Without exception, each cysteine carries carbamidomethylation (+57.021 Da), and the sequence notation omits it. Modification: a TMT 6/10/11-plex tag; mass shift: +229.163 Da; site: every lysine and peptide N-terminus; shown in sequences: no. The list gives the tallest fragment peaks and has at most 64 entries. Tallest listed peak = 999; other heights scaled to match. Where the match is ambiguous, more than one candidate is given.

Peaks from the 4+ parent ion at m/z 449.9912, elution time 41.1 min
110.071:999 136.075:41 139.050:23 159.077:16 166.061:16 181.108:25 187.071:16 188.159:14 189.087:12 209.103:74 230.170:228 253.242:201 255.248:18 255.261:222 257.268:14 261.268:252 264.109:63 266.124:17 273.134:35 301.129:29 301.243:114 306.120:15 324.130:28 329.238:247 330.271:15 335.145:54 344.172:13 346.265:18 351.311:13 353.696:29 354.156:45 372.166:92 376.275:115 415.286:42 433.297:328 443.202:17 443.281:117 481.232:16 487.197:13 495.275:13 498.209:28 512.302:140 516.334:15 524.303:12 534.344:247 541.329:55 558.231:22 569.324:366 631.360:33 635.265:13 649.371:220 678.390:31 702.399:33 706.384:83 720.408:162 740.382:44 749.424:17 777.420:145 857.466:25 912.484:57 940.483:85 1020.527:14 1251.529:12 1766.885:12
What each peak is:
- y(1) +K, 376.275
- y(2) +G, 433.297
- y(3) +T, 534.344
- y(4) +D, 649.371
- y(5) +A, 720.408
- y(6) +H, 857.466
- y(7) +Y, 1020.527
- b(1) +V, 329.238
- b(2) +N, 443.281
- b(3) +S[-18.0106], 512.302
- b(4) +G, 569.324
- b(5) +H, 706.384
- b(5)^2+, 353.696
- b(6) +A, 777.420
- b(7) +Y, 940.483
- y(3)-H2O, 516.334
- y(4)-H2O, 631.360
- y(5)-H2O, 702.399
- b(3)-NH3, 495.275
- a(1), 301.243
- a(2), 415.286
- a(4), 541.329
- a(5), 678.390
- a(6), 749.424
- a(7), 912.484
- int. TG, 159.077
- int. HA-CO, 181.108
- int. AD, 187.071
- int. HA, 209.103
- int. S[-18.0106]GH, 264.109
- int. GHA, 266.124
- int. YH-CO, 273.134
- int. YH, 301.129
- int. HAD, 324.130
- int. S[-18.0106]GHA, 335.145
- int. HAY, 372.166
- int. AYHA, 443.202
- int. YHAD, 487.197
- imm(H), 110.071
- imm(Y), 136.075
- tag ion, 230.170
Candidate: VNS[-18.0106]GHAYHADTGK (confidence 0.90)
PTMs: dehydration on S3
Calculated mass: 1795.9371 Da
Explained intensity: 81%
Neutral mass: 1795.936 Da
Stretches of unproven order: none

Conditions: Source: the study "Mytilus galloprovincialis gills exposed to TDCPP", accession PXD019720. Sampled organism(s): Mytilus galloprovincialis. Recorded for this sample: run type: fraction series; material: gills; mixed conditions: control, solvent control (acetone) and TDCPP 10 µg/L at 7 and 28 days; extract: high pH reversed-phase peptide fraction; fraction: fraction 6. Digestion protease: trypsin. Instrument | LTQ Orbitrap Elite.